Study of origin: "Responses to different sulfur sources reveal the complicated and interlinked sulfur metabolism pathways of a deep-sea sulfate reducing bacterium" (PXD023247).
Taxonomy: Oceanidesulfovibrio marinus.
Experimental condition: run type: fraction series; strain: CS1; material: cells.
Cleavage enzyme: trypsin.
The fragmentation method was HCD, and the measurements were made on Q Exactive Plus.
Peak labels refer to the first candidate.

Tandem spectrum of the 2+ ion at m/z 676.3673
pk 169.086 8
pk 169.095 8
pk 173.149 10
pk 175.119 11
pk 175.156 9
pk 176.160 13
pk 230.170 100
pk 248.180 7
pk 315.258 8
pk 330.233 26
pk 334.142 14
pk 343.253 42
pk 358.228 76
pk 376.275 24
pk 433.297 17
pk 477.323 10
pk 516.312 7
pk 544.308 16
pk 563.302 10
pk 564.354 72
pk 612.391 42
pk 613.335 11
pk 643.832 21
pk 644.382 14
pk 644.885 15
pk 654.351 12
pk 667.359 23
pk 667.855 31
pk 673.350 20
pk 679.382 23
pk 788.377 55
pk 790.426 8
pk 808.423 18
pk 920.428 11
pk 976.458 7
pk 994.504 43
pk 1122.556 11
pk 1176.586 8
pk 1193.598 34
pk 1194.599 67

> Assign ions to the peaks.
230.17: tag ion; 330.23: a1; 358.23: b1; 376.28: y1; 477.32: y2; 516.31: a2; 544.31: b2; 564.35: y3; 667.36: precursor-H2O 2+; 667.86: precursor-NH3 2+; 673.35: b3; 679.38: y4; 788.38: b4; 808.42: y5; 976.46: b6; 994.50: y6

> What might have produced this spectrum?
- (tmt)-QWEDSTK(tmt) 99%

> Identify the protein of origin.
TIGR01777 family protein (E8L03_17015, A0ABX6NIP3), residues 157 to 163 (not unique: other genes encoding it, 1).

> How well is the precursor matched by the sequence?
The theoretical m/z is 676.3665, which gives an error of +1.1 ppm.

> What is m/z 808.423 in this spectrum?
The ion observed at m/z 808.423 is y5. It represents the last 5 residues (EDSTK), charge 1+.

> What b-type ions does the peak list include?
b1, b2, b3, b4 and b6.